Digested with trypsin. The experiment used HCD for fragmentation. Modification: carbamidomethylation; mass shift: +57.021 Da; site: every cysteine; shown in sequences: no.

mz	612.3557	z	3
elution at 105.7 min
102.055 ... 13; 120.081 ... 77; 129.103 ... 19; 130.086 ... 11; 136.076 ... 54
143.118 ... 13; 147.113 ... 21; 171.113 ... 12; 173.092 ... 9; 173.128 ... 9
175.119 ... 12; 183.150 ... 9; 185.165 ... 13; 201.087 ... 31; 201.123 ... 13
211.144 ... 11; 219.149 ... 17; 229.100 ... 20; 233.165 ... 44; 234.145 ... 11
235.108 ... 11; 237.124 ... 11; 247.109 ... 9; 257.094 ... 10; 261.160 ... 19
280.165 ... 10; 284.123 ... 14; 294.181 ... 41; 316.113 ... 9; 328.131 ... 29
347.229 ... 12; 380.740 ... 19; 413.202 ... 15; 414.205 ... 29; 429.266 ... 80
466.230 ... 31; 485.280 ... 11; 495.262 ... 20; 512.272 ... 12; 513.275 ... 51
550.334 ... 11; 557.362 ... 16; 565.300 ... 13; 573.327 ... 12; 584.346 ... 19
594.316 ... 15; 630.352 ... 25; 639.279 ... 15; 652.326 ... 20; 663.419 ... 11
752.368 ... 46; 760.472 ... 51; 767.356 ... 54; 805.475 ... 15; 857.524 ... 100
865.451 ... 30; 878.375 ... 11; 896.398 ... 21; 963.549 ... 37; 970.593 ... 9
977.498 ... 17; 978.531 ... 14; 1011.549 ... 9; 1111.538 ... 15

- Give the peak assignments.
  y1 +R	175.119
y4 +VLY	550.334
y5 +L	663.419
y6 +P	760.472
y6++	380.740
y7 +P	857.524
y7++	429.266
b2 +AT	173.092
b6	639.279
b7 +L	752.368
b8 +L	865.451
b9 +L	978.531
b5-H2O++	247.109
Imm-Y	136.076

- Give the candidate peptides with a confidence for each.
  ATHNSQLLLPPLVLYR (99%)

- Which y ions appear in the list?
  y1, y4, y5, y6 and y7.

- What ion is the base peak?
  The peak at m/z 857.524 comes from y7, that is, the last 7 residues (PPLVLYR), charge 1+.

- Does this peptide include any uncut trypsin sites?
  It has none.